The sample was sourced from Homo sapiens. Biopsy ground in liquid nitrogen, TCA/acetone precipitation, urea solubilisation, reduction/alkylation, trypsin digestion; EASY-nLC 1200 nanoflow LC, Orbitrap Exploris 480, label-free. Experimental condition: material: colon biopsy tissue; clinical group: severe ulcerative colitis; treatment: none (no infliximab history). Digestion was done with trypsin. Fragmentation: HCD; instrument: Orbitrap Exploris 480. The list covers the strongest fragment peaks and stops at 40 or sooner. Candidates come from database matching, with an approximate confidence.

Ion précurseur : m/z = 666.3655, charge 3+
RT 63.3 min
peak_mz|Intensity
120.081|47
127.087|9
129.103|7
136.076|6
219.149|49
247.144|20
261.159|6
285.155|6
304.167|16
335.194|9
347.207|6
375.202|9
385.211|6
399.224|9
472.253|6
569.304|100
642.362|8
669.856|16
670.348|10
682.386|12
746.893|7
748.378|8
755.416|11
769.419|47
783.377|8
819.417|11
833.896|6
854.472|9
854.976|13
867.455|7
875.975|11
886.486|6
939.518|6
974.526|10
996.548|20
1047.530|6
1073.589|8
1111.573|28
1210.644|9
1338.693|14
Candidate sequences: {"VFGALK(carb)GAVDGGLSIPHSTK": 0.90}
Modifications: carbamylation on K6
Molecular formula: C89H145N25O27
Calculated mass: 1996.0742 Da
Backbone bonds with an ion: 13 of 19
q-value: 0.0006
Species: Homo sapiens
Peak labels:
Imm-F 120.08
y1-H2O 129.10
a2 219.15
b2 247.14
y5^2 285.16
b3 304.17
y3 335.19
a4 347.21
b4 375.20
y7^2 385.21
y4 472.25
y5 569.30
b6-NH3 642.36
y14^2 669.86
y6 682.39
y15-NH3^2 746.89
y7 769.42
y18-NH3^2 867.46
y18^2 875.98
y9 939.52
y10 996.55
y11 1111.57
y12 1210.64
y14 1338.69